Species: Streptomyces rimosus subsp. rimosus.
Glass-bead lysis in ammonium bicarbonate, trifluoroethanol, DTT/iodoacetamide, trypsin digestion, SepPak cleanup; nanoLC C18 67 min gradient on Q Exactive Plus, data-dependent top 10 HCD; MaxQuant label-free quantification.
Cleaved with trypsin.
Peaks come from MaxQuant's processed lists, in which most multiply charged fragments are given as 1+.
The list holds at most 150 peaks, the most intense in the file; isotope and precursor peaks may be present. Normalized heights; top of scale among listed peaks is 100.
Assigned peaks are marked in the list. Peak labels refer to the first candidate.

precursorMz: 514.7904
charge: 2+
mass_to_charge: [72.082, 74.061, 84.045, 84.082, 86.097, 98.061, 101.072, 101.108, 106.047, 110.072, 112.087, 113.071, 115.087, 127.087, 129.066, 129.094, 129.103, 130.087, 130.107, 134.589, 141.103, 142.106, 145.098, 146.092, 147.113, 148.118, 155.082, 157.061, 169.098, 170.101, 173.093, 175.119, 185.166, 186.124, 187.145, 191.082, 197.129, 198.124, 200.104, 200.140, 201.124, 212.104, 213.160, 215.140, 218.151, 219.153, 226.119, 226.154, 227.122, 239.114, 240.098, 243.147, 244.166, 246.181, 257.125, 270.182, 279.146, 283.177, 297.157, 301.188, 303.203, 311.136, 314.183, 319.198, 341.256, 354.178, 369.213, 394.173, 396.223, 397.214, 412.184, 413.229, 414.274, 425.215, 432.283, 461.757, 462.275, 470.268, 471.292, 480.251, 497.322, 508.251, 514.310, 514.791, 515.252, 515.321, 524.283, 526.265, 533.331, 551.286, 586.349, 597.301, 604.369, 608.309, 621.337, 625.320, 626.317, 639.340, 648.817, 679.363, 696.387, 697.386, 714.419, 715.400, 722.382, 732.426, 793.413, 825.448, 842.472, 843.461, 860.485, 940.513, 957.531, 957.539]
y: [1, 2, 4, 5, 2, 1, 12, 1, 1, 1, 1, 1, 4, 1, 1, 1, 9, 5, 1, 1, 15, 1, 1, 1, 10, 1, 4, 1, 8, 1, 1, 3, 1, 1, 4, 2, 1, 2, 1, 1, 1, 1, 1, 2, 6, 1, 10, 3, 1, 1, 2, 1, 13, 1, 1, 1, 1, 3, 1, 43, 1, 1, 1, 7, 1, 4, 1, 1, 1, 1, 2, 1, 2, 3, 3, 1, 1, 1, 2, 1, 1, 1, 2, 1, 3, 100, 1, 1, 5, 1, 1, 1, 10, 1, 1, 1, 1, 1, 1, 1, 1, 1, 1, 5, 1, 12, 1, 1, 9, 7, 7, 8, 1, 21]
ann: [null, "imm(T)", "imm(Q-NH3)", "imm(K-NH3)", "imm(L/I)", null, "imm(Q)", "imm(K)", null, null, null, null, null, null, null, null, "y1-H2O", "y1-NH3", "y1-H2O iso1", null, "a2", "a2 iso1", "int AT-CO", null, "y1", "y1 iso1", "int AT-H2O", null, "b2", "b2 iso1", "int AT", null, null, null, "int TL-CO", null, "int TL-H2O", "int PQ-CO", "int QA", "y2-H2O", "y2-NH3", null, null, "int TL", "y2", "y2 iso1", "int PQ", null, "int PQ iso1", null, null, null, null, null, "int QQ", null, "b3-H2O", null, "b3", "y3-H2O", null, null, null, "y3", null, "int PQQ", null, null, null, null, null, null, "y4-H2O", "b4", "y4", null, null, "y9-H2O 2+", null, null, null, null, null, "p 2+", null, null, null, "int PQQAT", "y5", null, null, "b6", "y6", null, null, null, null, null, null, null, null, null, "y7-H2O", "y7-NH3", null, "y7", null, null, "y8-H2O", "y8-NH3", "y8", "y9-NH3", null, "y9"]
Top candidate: APQQATLTAK - confident
Molecular formula: C44H77N13O15
Calculated mass: 1027.5662 Da
Precursor mass error: +0.0 ppm
Bonds covered: 9 of 9
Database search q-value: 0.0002
Source protein: Uncharacterized protein (SRIMR7_17655, A0ABY3Z396)
Location: 41-50
Neutral mass: 1027.566 Da
Order not fixed by the main ion series: none